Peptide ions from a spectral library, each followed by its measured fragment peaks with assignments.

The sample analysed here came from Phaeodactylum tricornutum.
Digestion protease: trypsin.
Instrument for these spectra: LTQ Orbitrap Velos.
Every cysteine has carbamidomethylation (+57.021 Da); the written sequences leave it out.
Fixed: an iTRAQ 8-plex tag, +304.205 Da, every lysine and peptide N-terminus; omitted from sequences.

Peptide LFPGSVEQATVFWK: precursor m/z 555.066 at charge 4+
1034.577[8] b_7, 985.606[2]
984.580[2] y_5, 905.537[7] b_6
883.529[5] y_4, 869.434[2]
851.421[3], 826.951[5] y_12 2+
806.470[6] b_5, 788.466[3]
784.463[24] y_3, 771.383[2]
770.367[3], 754.381[2]
752.353[7], 719.437[4] b_4
716.377[2], 693.049[3]
692.706[3], 691.039[3]
688.385[2], 687.045[3]
683.340[2], 682.707[2]
681.348[33], 680.359[2]
670.315[2], 669.331[2]
668.363[2], 660.847[3]
659.360[3], 658.857[2]
644.679[3], 639.016[3]
637.395[36] y_2, 635.356[9]
630.369[3], 617.343[4]
616.406[4], 612.065[2]
608.326[4], 598.283[7] int PGSVEQ
581.824[2], 573.315[2]
565.363[51] b_2, 551.101[2]
547.317[2], 541.297[2]
537.371[7] a_2, 526.804[2]
517.788[3], 514.084[3]
513.836[13], 513.635[100]
513.334[2], 511.244[2]
509.329[2], 509.088[2]
489.327[2], 475.777[2]
470.227[4], 451.316[52] y_1
450.320[2], 444.261[4]
418.295[48] b_1, 417.295[2]
412.187[3], 394.734[2]
394.173[3], 392.734[7] y_3 2+
390.301[2] a_1, 389.746[2]
378.155[3], 377.153[2]
376.682[6], 341.180[2] int PGSV
334.155[3] int FW, 319.202[8] y_2 2+
310.688[8] y_2-NH3 2+, 306.161[2] int FW-CO
305.210[8] tag ion, 283.141[5]
258.108[4] int EQ, 242.114[2] int PGS
240.098[3] int EQ-H2O, 221.193[3]
219.194[9], 203.182[2]
201.184[2], 175.119[2]
175.087[4], 173.128[3]
159.092[21] W immonium, 155.081[2] int PG
153.110[2], 145.106[2]
143.110[2], 143.101[2]
130.066[3], 101.071[2] Q immonium
Chance of being right: 99%

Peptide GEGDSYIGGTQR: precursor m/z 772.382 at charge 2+
1403.680[4], 1401.658[7]
1400.650[3], 1399.665[7]
1395.645[15], 1383.649[5]
1382.655[3], 1381.624[3]
1379.642[3], 1378.661[4]
1377.628[6], 1325.597[6]
1321.571[6], 1241.606[3] b_10
1239.558[73], 1222.532[5]
1221.538[4], 1204.512[3]
1195.542[4], 1182.546[6] y_11
1140.547[5] b_9, 1108.644[6]
1053.496[21] y_10, 1039.620[3]
1026.495[5] b_7, 996.484[3] y_9
961.413[4], 913.415[21] b_6
895.388[5], 885.421[13] a_6
881.447[57] y_8, 864.420[3] y_8-NH3
863.437[4] y_8-H2O, 857.512[3]
837.431[4], 794.414[6] y_7
754.402[3], 750.354[16] b_5
732.333[6], 728.401[4]
681.871[5], 681.382[4]
663.321[18] b_4, 631.350[10] y_6
614.325[5] y_6-NH3, 582.361[51]
548.281[3], 532.173[3]
518.267[20] y_5, 501.239[8] y_5-NH3
491.272[13] b_2, 483.231[5]
463.277[7] a_2, 461.246[4] y_4
413.241[3], 405.137[3]
404.225[3] y_3, 362.230[16] b_1
352.159[3], 344.157[3] int GGTQ
326.146[6], 305.208[6]
303.175[8] y_2, 300.173[11]
286.151[10] y_2-NH3, 269.125[5]
268.141[4], 230.112[4]
223.200[11], 221.195[4]
219.194[13], 216.095[3]
205.190[22], 203.183[10]
201.184[30], 190.053[7]
176.113[5], 175.119[43] y_1
166.102[4], 165.118[10]
163.098[54], 162.114[100]
162.094[38], 161.110[79]
161.089[3], 160.088[20]
159.104[49], 158.081[35]
157.097[45], 149.116[7]
147.109[6], 145.107[6]
145.103[6], 143.101[5]
141.096[5], 139.086[9]
136.076[15] Y immonium, 126.054[3]
112.087[7] R-NH3 immonium, 101.071[11] Q immonium
Chance of being right: 99%

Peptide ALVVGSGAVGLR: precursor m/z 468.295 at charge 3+
959.579[7] b_8, 914.525[2]
896.525[2] y_10-H2O, 888.539[4] b_7
815.472[31] y_9, 797.459[15] y_9-H2O
791.508[3], 789.517[2]
744.491[2] b_5, 716.405[87] y_8
699.384[4] y_8-NH3, 698.394[23] y_8-H2O
689.369[12], 687.472[5] b_4
681.326[2], 664.368[2]
663.436[3], 659.384[22] y_7
633.412[4], 629.422[3]
628.849[2], 616.356[3]
588.398[77] b_3, 587.406[4]
575.354[6], 572.351[24] y_6
570.321[2], 560.404[10] a_3
517.357[3], 515.331[12] y_5
508.339[3], 503.298[4]
489.330[100] b_2, 488.330[3]
461.336[13] a_2, 457.253[10]
451.312[4], 451.244[2]
444.292[14] y_4, 440.280[2]
435.770[4], 432.256[5]
427.264[4] y_4-NH3, 418.295[6]
411.632[2], 410.736[3]
404.279[3], 399.235[4] y_9-H2O 2+
379.214[3], 376.247[53] b_1
372.748[4], 354.177[3]
349.700[11] y_8-H2O 2+, 348.251[2] a_1
345.225[14] y_3, 344.234[5]
336.212[3], 335.224[3]
328.196[4] y_3-NH3, 322.235[4]
321.189[2] y_7-H2O 2+, 305.208[7]
294.704[4], 288.203[4] y_2
278.173[3], 273.119[4] int GSGA
255.086[4], 253.079[6]
249.130[20], 221.195[2]
219.194[6], 219.150[5]
204.140[2], 203.183[4]
201.184[6], 184.071[4]
178.795[2], 175.119[20] y_1
171.148[3], 166.100[2]
164.107[3], 163.110[3]
163.098[6], 162.094[5]
161.111[8], 160.087[6]
159.104[5], 159.092[5]
158.091[5] y_1-NH3, 157.097[7] int VG
153.107[5], 149.116[3]
145.102[4], 145.060[2] int GS
141.093[3], 139.088[3]
136.075[3], 131.090[2]
123.080[2], 110.071[7]
Chance of being right: 99%

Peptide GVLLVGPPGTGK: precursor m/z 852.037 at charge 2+
1398.859[5], 1242.771[2] y_10
1129.677[4] y_9, 1016.602[9] y_8
938.555[2], 917.533[40] y_7
916.541[2], 899.530[3] y_7-H2O
881.523[2], 860.511[41] y_6
859.514[2], 843.559[17] b_6
842.498[3] y_6-H2O, 786.536[21] b_5
763.458[26] y_5, 758.543[4] a_5
745.435[2], 712.387[3]
699.348[7], 697.336[3]
695.334[1], 687.467[71] b_4
686.465[4], 681.339[4]
679.326[2], 666.407[7] y_4
659.471[14] a_4, 642.328[6]
640.322[1], 624.315[2]
613.328[6], 609.384[5] y_3
574.383[100] b_3, 573.381[7]
556.308[8], 546.389[14] a_3
545.273[3], 538.298[2]
527.263[3], 508.336[15] y_2
469.282[2], 461.299[87] b_2
460.298[5], 459.252[2]
451.316[13] y_1, 449.212[1]
441.244[1], 433.304[38] a_2
432.304[2], 430.760[3] y_6 2+
428.214[3], 427.232[2]
422.280[1], 410.203[4] int PPGTG
392.196[2], 388.282[2]
383.266[1] int LLVG, 362.231[67] b_1
361.232[4], 356.200[5]
354.194[2], 353.183[5] int PPGT
335.171[3], 309.155[3] int GPPG
305.210[13] tag ion, 290.154[2]
270.181[7] int LVG, 256.128[1] int PGT
252.134[5] int GPP, 243.115[2]
227.175[2] int LL, 223.201[7]
221.194[12], 219.194[23]
213.159[2] int VL, 212.138[2]
205.190[11], 203.184[19]
201.184[34], 190.152[2]
188.152[1], 175.119[4]
165.118[2], 163.110[3]
162.095[3], 161.111[9]
160.087[2], 159.104[6]
158.081[4], 157.097[6] int VG
155.081[8] int GP, 149.117[7]
147.109[10], 145.109[11]
143.101[8], 141.094[9]
139.087[6], 136.076[2]
127.087[8] int GP-CO, 110.071[2]
Chance of being right: 99%

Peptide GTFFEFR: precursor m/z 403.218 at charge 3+
1122.440[1], 903.445[4]
885.433[2], 747.357[2]
745.367[20] y_5, 727.390[2]
716.787[2], 663.363[2]
610.346[13] b_3, 598.298[100] y_4
593.326[2], 592.334[11] b_3-H2O
582.355[7] a_3, 581.268[4] y_4-NH3
580.283[3] y_4-H2O, 564.338[9]
538.324[2], 503.998[2]
470.762[2], 465.870[2]
463.280[38] b_2, 451.311[6]
451.230[66] y_3, 445.268[41] b_2-H2O
435.284[13] a_2, 434.245[4]
434.212[4], 433.218[10] y_3-H2O
419.252[16], 418.291[3]
418.246[2], 417.272[2]
416.190[3], 392.174[1]
391.253[2], 386.197[3]
385.212[1], 385.175[3]
379.259[5], 378.721[3]
362.230[54] b_1, 361.230[3]
322.187[68] y_2, 321.677[4]
313.581[2], 311.069[1]
305.211[6] tag ion, 305.161[19] y_2-NH3
304.206[2], 299.653[3] y_4 2+
293.164[3], 291.005[2]
288.203[12], 288.133[2]
286.156[2], 282.675[21]
277.118[10] int FE, 274.187[4]
268.677[7], 267.150[11]
265.118[3], 262.154[2]
260.659[2], 260.140[2]
257.093[2], 249.123[14] int TF
231.112[3] int TF-H2O, 221.731[1]
221.196[2], 221.128[7] int TF-CO
219.194[7], 209.141[8]
203.183[2], 203.117[2]
201.184[4], 201.125[3]
199.556[1], 190.096[5]
186.091[5], 175.119[36] y_1
162.093[2], 161.110[2]
160.289[2], 158.091[9] y_1-NH3
157.097[3], 153.108[41]
152.607[4], 149.118[2]
147.109[2], 146.096[3]
145.108[3], 143.101[3]
138.483[1], 136.075[10]
123.524[2], 110.071[5]
Chance of being right: 99%